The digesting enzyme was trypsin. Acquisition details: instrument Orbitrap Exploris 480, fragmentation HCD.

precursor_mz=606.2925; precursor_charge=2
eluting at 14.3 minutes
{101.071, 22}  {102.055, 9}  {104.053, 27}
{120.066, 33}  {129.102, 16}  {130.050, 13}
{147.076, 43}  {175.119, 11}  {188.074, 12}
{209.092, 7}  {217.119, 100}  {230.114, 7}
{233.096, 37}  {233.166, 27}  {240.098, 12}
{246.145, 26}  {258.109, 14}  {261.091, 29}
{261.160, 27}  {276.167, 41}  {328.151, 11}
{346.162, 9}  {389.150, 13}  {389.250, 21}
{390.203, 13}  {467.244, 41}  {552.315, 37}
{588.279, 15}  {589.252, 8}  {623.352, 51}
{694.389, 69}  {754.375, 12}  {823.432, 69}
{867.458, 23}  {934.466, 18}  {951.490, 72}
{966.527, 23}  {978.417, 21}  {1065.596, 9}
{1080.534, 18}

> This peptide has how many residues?
It has 10 residues.

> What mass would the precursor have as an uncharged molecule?
M = (m/z − 1.00728) × 2 = 1210.570 Da.

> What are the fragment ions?
- y1, 175.119
- y2, 276.167
- y3, 389.250
- y4, 552.315
- y5, 623.352
- y6, 694.389
- y7, 823.432
- y8, 951.490
- y9, 1080.534
- b2, 261.091
- b3, 389.150
- y8-NH3, 934.466
- y8-H2O++, 467.244
- a2, 233.096
- internal EQ-CO, 230.114
- internal EQ-H2O, 240.098
- internal EQ, 258.109
- imm(Q), 101.071
- imm(E), 102.055
- imm(M), 104.053

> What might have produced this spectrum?
MEQEAAYLTR, confident

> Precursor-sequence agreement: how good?
Calculation gives m/z 606.2899, hence an error of +4.3 ppm.

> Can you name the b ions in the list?
b2 and b3.

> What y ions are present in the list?
y1, y2, y3, y4, y5, y6, y7, y8 and y9.

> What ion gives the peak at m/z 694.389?
The ion observed at m/z 694.389 is y6. It represents the last 6 residues (AAYLTR), charge 1+.